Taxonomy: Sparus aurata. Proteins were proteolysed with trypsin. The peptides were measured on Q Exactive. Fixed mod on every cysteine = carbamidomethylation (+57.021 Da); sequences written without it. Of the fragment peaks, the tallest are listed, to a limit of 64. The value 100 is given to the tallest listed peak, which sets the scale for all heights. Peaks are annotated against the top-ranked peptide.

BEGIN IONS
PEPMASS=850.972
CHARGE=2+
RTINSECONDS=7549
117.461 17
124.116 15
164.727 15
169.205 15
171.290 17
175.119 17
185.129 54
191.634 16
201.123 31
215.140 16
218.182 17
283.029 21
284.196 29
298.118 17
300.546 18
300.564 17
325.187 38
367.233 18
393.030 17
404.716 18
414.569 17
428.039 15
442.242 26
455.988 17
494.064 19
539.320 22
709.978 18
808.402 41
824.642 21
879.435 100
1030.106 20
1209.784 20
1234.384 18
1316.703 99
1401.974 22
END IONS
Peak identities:
* 175.119 = y1
* 185.129 = b2
* 284.196 = b3
* 325.187 = int. PLN
* 367.233 = b4-H2O
* 808.402 = y8
* 879.435 = y9
* 1316.703 = y13
Peptide: IAVTPLNIAGGLTSSMR (confidence 90%)
Modifications: none | Theoretical neutral mass: 1699.9291 Da | Bond coverage: 6 of 16 | Protein match: Glyoxylate reductase/hydroxypyruvate reductase (grhprb, A0A671UDP4) | Species: Sparus aurata | Observed mass: 1699.929 Da | Order not fixed by the main ion series: I1-A2, P5-I8, G10-M16